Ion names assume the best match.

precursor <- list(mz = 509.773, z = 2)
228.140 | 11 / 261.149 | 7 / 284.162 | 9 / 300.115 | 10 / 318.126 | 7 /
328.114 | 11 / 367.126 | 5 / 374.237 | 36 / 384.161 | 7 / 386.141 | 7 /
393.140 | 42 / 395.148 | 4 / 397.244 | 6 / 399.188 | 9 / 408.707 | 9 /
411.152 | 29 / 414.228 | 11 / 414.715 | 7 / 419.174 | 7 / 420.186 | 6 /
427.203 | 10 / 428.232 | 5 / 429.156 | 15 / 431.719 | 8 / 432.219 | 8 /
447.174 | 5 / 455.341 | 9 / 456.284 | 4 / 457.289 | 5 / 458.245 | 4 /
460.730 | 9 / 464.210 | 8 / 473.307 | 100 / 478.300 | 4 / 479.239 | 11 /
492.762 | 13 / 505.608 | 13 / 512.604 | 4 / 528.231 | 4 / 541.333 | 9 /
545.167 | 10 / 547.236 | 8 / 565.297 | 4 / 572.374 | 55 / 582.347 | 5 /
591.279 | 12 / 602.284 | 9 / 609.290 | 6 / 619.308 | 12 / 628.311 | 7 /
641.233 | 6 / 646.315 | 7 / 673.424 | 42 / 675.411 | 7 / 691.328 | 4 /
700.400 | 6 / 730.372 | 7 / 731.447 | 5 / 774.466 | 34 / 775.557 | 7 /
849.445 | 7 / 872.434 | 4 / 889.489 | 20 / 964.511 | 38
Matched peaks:
374.237 → y3 +VQK
473.307 → y4 +V
673.424 → y6 +LS
889.489 → y8 +ES
872.434 → b8
456.284 → y4-NH3
328.114 → b3-H2O
528.231 → b5-H2O
318.126 → a3
Peptide call: EESLSVVQK (confidence 90%)
Elemental formula: C43H75N11O17 | Monoisotopic mass: 1017.5342 Da | Share of listed intensity explained: 28% | Backbone bonds with an ion: 5 of 8 | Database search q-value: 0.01 | Source protein: Short-chain dehydrogenase/reductase (BKM63_15760, A0A1J7C637)

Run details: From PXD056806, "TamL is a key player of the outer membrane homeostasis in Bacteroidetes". This sample is of Flavobacterium johnsoniae origin. Sample conditions: medium: CYE medium. The protease here was trypsin. These spectra were measured on timsTOF Pro.